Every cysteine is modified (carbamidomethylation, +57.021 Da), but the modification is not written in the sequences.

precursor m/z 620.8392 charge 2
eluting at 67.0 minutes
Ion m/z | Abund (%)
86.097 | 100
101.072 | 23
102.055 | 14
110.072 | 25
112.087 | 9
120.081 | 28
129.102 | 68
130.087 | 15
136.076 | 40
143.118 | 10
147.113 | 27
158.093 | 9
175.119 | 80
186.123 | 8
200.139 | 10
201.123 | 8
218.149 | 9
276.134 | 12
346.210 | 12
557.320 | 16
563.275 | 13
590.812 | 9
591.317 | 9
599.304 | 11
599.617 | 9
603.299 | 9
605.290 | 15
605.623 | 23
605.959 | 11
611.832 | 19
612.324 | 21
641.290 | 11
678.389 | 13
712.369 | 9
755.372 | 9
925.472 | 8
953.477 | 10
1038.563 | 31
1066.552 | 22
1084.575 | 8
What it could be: no confident match

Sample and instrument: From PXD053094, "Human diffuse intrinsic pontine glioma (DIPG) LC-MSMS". Organism: Homo sapiens. Sample details: material: anti-Flag immunoprecipitate from whole-cell lysate; extract: Flag affinity pull-down, SDS-PAGE gel bands. The proteins underwent trypsin digestion. Data were collected with HCD fragmentation on Q Exactive HF.